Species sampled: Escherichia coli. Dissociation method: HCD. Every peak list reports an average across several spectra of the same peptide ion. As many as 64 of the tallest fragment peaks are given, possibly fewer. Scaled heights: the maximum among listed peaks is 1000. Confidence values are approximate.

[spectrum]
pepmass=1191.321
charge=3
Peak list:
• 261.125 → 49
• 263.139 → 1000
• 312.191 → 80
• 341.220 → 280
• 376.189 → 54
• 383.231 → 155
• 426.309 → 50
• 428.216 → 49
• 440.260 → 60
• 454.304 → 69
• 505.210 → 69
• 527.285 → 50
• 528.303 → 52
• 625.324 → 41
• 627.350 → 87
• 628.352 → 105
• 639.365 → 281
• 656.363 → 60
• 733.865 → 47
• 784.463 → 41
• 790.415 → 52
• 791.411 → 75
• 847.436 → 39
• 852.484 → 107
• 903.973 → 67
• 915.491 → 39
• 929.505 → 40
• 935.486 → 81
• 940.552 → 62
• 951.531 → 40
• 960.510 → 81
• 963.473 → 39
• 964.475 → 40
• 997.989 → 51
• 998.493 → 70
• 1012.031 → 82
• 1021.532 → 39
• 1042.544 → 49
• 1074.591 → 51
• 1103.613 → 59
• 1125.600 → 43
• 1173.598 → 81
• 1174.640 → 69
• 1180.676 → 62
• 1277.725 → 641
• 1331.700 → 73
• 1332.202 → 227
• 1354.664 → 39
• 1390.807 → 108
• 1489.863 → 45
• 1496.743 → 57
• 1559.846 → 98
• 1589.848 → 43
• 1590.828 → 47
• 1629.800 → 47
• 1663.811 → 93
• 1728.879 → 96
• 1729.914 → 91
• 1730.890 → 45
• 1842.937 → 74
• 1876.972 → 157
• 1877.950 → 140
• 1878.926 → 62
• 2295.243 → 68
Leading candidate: IINIPSAEAARGEDGLAQLYVLPPQSTLTIHVGK, probability 0.90
PTMs: none | Intensity explained: 38% | Bonds covered: 11 of 33
Fragment annotation: 341.220 -> b_3; 426.309 -> a_4; 440.260 -> y_4; 454.304 -> b_4; 527.285 -> internal-PQSTL; 639.365 -> y_12²⁺; 903.973 -> b_18²⁺; 951.531 -> b_19-H2O²⁺; 960.510 -> b_19²⁺; 1180.676 -> y_11; 1277.725 -> y_12; 1332.202 -> y_25²⁺; 1390.807 -> y_13; 1489.863 -> y_14; 1559.846 -> y_30²⁺; 1589.848 -> b_16-H2O; 1590.828 -> b_16-NH3; 1729.914 -> y_33²⁺; 2295.243 -> b_22